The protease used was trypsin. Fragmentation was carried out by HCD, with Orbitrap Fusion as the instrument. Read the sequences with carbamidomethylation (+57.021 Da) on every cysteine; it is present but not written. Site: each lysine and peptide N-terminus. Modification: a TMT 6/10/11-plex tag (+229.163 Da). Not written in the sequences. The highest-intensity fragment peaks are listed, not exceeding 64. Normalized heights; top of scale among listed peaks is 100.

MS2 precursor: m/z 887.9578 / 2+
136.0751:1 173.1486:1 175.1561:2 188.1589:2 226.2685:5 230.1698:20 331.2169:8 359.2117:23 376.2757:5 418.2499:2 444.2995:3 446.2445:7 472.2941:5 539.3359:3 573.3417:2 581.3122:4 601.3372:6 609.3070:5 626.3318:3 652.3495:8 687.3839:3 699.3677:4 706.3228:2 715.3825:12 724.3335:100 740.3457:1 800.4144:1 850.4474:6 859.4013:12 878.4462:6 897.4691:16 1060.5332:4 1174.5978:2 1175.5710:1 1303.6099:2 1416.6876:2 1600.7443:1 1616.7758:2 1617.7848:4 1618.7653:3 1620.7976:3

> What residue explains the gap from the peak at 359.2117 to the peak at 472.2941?
The gap comes to 113.0824. The residue that fits is leucine or isoleucine (L/I), residue mass 113.0841.

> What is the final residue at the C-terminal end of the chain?
It is lysine (K).

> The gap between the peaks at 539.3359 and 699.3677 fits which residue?
Measured gap 160.0318 versus residue mass 160.0306: a match to cysteine (C) with carbamidomethylation.

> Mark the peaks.
136.0751 = imm Y, 230.1698 = tag ion, 331.2169 = a1, 359.2117 = b1, 376.2757 = y1, 444.2995 = a2, 472.2941 = b2, 539.3359 = y2, 573.3417 = a3, 601.3372 = b3, 687.3839 = a4, 699.3677 = y3, 715.3825 = b4, 800.4144 = y4, 850.4474 = a5, 878.4462 = b5, 897.4691 = y5, 1060.5332 = y6, 1303.6099 = y8, 1416.6876 = y9

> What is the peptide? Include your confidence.
EIENYPTCYK, secure

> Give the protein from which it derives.
Gamma-soluble NSF attachment protein (NAPG, Q99747), residues 186 to 195.